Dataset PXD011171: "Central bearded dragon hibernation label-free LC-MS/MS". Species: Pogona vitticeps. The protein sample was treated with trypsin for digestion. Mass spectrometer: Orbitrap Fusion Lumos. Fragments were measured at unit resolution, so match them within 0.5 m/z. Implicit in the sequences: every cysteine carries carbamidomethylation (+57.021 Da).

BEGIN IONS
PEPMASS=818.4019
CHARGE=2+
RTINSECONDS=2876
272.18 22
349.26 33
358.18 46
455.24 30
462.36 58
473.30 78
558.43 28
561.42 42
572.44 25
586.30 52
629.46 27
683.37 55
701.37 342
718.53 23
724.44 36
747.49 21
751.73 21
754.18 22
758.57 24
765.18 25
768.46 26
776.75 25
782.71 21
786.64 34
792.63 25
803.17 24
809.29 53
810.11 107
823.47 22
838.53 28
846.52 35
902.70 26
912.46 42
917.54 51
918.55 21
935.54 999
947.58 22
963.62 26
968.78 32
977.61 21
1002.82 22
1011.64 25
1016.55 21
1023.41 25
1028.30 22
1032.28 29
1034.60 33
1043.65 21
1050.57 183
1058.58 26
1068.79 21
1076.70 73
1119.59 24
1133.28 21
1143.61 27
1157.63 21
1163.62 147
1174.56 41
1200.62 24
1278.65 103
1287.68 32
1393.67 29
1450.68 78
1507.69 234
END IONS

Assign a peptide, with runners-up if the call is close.
KGGDDLDPNYVLSSR [0.99]

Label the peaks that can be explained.
349.26,y3
358.18,b4
455.24,b5-18
462.36,y4
473.30,b5
561.42,y5
586.30,b6
683.37,b7-18
701.37,b7
724.44,y6
838.53,y7
912.46,b9
917.54,y8-18
935.54,y8
1050.57,y9
1058.58,b10-17
1157.63,b11-17
1163.62,y10
1174.56,b11
1278.65,y11
1287.68,b12
1393.67,y12
1450.68,y13
1507.69,y14

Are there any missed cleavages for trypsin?
1; cleavage was missed after K1.

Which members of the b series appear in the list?
b4, b5, b6, b7, b9, b11 and b12.